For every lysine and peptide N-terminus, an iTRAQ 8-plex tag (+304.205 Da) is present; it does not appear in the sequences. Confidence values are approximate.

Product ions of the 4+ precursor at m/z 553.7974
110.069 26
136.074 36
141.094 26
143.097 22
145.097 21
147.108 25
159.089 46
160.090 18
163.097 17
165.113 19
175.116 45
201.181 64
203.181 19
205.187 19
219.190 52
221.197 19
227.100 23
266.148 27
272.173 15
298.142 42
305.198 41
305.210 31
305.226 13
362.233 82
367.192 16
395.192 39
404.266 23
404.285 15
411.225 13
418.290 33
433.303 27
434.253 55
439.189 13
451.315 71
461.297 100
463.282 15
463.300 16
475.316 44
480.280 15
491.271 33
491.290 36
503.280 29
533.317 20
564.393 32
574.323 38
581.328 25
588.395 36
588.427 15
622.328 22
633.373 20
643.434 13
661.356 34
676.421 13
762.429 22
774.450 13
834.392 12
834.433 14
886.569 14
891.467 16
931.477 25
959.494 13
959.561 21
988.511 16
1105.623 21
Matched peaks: imm(W) at 159.089, whole tag at 305.210, y1 at 451.315, a1 at 463.300, b1 at 491.290, y2 at 564.393, b2 at 622.328
Best hit: WMTDSSEPPAELLK
How sure: good, 90%
Modified residues: only the fixed ones; Chemical formula: C85[13C]14H158N22[15N]2O30S; Theoretical neutral mass: 2211.1707 Da; Explained intensity: 14%; Protein match: DNA primase large subunit PriL (priL, A0A097QSK2); Location: 42-55; Species: Thermococcus eurythermalis; Precursor neutral mass: 2211.160 Da; Residues the ladder does not order: T3-L12

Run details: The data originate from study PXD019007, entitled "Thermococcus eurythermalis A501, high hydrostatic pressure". Species sampled: Thermococcus eurythermalis. Sample details: strain: A501; material: cells; medium: Thermococcales rich medium; genome: CP008887-CP008888. Proteins were subjected to digestion with trypsin. The mass spectrometer used for acquisition was TripleTOF 5600.